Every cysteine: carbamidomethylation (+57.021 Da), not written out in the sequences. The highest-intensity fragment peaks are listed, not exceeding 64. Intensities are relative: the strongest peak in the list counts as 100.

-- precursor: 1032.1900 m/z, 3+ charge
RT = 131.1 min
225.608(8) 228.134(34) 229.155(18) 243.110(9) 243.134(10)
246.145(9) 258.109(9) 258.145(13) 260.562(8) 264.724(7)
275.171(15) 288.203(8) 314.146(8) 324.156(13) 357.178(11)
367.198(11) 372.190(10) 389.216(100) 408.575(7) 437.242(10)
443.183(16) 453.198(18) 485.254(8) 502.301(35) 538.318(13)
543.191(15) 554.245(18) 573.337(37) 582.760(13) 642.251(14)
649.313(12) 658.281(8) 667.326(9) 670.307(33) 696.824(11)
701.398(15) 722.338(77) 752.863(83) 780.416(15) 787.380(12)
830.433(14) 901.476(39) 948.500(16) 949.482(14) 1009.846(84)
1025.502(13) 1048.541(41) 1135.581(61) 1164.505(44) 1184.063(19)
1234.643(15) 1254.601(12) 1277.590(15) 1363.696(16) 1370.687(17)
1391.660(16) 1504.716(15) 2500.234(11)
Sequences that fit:
1. LIPPEETPAPETDIN(+0.98)LEVSFAEQALNQK (likely, 65%)
2. LIPPEETPAPETDINLEVSFAEQALNQK isolated at M+1 (long shot, 30%)
From protein: Rho GTPase-activating protein 18 (ARHGAP18, Q8N392)
Measured neutral mass: 3093.548 Da
Fragment ions (best match): y3 389.22, y10 1135.58, y9 1048.54, y8 901.48, y5 573.34, y4 502.30, PPEE internal 453.20, PPEET internal 554.25, b9 948.50, y12 1363.70, y11 1234.64, y6 701.40, y2 275.17, b7 780.42, y7 830.43, y2-NH3 258.15, y18++ 1025.50, PPE internal 324.16, TPAP internal 367.20, y3-NH3 372.19, IPPE internal 437.24

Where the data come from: organism=Homo sapiens. The sample: material: erythroid cells differentiated from umbilical cord blood; fraction: SCX fraction 4; method: label-free, Q Exactive. Peptides were produced with trypsin as the protease. Peptides were fragmented with HCD.